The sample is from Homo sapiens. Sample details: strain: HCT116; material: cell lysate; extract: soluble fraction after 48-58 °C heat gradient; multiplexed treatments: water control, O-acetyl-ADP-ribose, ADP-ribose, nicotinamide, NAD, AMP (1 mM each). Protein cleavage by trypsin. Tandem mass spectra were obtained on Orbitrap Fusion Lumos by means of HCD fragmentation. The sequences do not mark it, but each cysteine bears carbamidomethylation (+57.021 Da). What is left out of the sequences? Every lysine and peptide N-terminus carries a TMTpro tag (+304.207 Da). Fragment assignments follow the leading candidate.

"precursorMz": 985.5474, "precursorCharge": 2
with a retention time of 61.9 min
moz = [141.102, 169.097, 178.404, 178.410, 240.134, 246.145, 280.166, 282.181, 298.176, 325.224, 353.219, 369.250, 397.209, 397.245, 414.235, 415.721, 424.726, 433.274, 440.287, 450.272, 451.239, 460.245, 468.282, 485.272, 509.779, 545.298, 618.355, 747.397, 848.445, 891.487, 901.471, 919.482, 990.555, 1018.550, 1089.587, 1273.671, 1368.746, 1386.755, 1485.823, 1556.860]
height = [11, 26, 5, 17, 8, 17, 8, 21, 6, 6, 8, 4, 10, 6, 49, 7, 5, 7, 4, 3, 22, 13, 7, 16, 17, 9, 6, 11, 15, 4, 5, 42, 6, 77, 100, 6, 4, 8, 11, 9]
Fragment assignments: b(8)+ 1089.59, b(7)+ 1018.55, y(4)+ 414.24, b(6)+ 919.48, internal AP 169.10, internal PAL 282.18, y(2)+ 246.15, y(5)+ 485.27, b(5)+ 848.45, internal AP-CO 141.10, b(12)+ 1485.82, b(4)+ 747.40, y(4)-NH3+ 397.21, b(13)+ 1556.86, internal APA 240.13, b(11)+ 1386.76, internal PSL-H2O 280.17, internal APAL 353.22, b(1)+ 433.27, internal PSLVA 468.28, b(3)+ 618.36, internal PSL 298.18, internal PSLV 397.25, b(10)+ 1273.67, a(7)+ 990.56, b(6)-H2O+ 901.47, b(11)-H2O+ 1368.75, a(6)+ 891.49
Ranked matches:
- QGQETAVAPSLVAPALN: 0.99
PTMs: only the fixed ones | Precursor mass error: -0.1 ppm | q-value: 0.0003 | Protein's organism: Homo sapiens | Specificity: one end was not made by the enzyme